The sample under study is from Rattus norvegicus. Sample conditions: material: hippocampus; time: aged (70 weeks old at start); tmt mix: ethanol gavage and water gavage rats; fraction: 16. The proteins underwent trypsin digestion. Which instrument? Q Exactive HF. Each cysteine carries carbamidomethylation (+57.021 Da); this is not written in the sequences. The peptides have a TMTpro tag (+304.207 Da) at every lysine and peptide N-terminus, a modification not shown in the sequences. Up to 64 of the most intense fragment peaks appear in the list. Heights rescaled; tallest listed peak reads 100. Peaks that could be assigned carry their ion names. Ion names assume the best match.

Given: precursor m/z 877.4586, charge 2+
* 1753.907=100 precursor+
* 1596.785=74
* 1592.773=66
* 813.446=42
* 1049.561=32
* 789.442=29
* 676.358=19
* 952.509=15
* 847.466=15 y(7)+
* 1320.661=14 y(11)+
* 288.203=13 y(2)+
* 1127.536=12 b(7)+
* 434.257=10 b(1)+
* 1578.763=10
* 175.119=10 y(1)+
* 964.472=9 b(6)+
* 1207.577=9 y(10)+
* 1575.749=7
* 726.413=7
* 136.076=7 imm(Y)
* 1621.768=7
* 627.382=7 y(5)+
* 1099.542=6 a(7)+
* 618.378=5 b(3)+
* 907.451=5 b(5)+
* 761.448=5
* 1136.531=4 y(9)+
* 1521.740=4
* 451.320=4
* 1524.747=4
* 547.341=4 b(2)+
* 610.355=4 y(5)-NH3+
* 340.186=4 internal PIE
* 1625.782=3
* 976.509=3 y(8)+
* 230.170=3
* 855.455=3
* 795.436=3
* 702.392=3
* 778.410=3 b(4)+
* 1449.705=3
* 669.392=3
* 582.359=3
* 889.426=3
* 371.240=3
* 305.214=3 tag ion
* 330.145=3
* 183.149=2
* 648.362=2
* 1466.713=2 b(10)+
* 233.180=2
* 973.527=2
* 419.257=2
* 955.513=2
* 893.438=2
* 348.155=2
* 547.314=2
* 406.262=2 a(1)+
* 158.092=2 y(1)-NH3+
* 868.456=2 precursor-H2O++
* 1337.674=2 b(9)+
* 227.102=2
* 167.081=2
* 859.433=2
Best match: ELACEGYPIELR (99%)
Theoretical neutral mass: 1752.9041 Da; Error: -0.8 ppm; Protein match: Adhesion G protein-coupled receptor L1 (Adgrl1, O88917); Protein positions: 38-49; Protein's organism: Rattus norvegicus; Observed mass: 1752.903 Da; Order not fixed by the main ion series: P8-I9